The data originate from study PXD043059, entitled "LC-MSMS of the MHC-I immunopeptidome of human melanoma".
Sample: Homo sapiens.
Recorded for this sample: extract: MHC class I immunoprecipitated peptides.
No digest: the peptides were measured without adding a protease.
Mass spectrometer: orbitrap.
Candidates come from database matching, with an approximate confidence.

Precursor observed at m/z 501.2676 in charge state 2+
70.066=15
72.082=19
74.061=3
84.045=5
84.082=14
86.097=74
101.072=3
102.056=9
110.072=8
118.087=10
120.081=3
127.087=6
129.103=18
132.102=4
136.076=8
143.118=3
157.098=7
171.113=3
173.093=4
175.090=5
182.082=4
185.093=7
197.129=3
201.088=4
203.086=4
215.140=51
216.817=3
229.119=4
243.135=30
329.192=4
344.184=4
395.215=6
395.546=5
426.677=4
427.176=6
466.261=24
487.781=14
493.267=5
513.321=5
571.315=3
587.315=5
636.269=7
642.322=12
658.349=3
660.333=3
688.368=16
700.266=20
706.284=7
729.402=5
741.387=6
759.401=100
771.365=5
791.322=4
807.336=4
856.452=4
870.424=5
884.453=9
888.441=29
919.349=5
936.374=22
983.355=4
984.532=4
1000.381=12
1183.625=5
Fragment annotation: y1 +V at 118.087; y3 +PE at 344.184; y5 +RS at 587.315; y6 +T at 688.368; y7 +A at 759.401; y8 +E at 888.441; b2 +LE at 243.135; b5 +ATR at 571.315; b6 +S at 658.349; b8 +PE at 884.453; y2-H2O at 229.119; y7-H2O at 741.387; y8-H2O at 870.424; a2 at 215.140; a8 at 856.452; int SP-CO at 157.098; int AT at 173.093; int SP at 185.093; int EA at 201.088; int ATR at 329.192; imm P at 70.066; imm V at 72.082; imm T at 74.061; imm E-H2O at 84.045; imm L/I at 86.097; imm E at 102.056
Peptide call: LEATRSPEV
Match confidence: 0.99
Not ruled out: none
Molecular formula: C42H72N12O16
Intensity explained: 61%
Protein match: Stalled ribosome sensor GCN1 (GCN1, Q92616)
Taxon: Homo sapiens
Neutral mass: 1000.521 Da